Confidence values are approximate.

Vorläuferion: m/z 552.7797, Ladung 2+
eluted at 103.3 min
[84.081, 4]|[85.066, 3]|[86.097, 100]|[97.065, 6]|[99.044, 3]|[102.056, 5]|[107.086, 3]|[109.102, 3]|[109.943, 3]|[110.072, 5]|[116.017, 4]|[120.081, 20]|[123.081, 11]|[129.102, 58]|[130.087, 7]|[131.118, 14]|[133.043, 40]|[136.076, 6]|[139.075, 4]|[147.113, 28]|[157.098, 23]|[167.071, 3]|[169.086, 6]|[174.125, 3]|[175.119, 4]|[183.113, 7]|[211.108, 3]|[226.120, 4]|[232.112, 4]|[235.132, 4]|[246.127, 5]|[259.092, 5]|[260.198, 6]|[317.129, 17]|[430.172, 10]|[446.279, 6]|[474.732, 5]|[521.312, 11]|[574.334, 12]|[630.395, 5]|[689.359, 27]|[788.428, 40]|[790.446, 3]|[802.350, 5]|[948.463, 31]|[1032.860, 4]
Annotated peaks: 147.113 = y1; 260.198 = y2; 446.279 = y3; 574.334 = y4; 689.359 = y5; 788.428 = y6; 948.463 = y7; 474.732 = y7++; 157.098 = b1; 317.129 = b2; 130.087 = y1-NH3; 129.102 = a1; 430.172 = int DQW; 84.081 = K-NH3 immonium; 86.097 = L/I immonium; 133.043 = C(cam) immonium
Peptide: [+43.0058]-LC[+57.0215]VDQWLK
Certainty: 99%
Modifications: carbamylation on the N-terminus and carbamidomethylation on C2
Theoretical neutral mass: 1103.5434 Da
Bond coverage: 7 of 7
Protein's organism: Homo sapiens
Order taken from the database: none

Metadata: The sample under study is from Homo sapiens. Sample conditions: strain: U2OS; treatment: hydroxyurea; time: 2 h; extract: His10-SUMO-2 conjugate purification (denaturing). enzyme=trypsin. Fragmentation = HCD.